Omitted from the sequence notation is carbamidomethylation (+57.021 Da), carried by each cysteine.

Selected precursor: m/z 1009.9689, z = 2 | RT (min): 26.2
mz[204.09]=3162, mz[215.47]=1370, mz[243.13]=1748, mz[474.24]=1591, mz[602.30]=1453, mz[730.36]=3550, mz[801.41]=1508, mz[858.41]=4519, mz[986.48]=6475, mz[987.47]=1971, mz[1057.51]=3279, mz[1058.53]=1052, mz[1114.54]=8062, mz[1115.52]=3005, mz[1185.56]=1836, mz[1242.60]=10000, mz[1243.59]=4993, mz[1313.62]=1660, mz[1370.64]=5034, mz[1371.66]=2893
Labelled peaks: 243.13 b2; 474.24 y6; 602.30 y8; 730.36 y10; 801.41 y11; 858.41 y12; 986.48 y14; 1057.51 y15; 1114.54 y16; 1185.56 y17; 1242.60 y18; 1313.62 y19; 1370.64 y20
What it could be:
1. IEYDGAGAGAGAGAGAGAGAGGGGAR (prob. 0.99)
Modified residues: none | Molecular formula: C81H127N29O32 | Calculated mass: 2017.9202 Da | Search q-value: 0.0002 | Protein: Probable cytosol aminopeptidase (pepA, Q0RCV5) | Protein positions: 338-363 | Species: Frankia alni | Neutral mass: 2017.923 Da

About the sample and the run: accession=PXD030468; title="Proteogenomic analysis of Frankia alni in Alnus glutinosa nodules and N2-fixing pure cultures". The sample was obtained from Frankia alni. Experimental condition: strain: ACN14a. The proteins had been digested by trypsin. Mass spectrometer: Q Exactive HF.